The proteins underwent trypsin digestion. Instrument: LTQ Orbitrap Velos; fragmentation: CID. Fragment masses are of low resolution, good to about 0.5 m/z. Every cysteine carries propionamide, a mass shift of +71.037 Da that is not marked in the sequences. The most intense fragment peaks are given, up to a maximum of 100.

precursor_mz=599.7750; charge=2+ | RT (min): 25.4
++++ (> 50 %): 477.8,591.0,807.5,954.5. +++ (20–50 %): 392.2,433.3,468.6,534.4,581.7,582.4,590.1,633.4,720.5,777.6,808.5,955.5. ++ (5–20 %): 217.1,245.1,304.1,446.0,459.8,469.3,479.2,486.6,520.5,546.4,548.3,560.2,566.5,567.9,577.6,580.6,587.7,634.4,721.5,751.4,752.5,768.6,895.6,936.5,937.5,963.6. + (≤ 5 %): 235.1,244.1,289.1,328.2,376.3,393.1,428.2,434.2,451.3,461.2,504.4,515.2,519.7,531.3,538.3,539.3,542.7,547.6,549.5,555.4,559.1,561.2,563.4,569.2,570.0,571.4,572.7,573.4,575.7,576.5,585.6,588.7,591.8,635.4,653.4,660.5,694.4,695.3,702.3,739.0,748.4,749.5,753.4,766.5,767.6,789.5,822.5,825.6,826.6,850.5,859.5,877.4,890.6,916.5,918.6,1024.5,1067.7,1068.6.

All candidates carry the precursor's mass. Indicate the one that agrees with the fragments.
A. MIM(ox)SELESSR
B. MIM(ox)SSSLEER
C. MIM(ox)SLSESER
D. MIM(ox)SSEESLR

MIM(ox)SSSLEER, candidate B.

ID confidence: very strong, 99%
Peak labels: 217.1 (a_2), 245.1 (b_2), 304.1 (y_2), 392.2 (b_3), 393.1 (b_3 iso1), 433.3 (y_3), 434.2 (y_3 iso1), 451.3 (a_4), 461.2 (b_4-18), 477.8 (y_8(2+)), 479.2 (b_4), 534.4 (y_9(2+)), 546.4 (y_4), 548.3 (b_5-18), 591.0 (precursor-18(2+)), 633.4 (y_5), 634.4 (y_5 iso1), 653.4 (b_6), 720.5 (y_6), 721.5 (y_6 iso1), 748.4 (b_7-18), 766.5 (b_7), 767.6 (b_7 iso1), 789.5 (y_7-18), 807.5 (y_7), 808.5 (y_7 iso1), 877.4 (b_8-18), 895.6 (b_8), 936.5 (y_8-18), 954.5 (y_8), 955.5 (y_8 iso1), 1024.5 (b_9)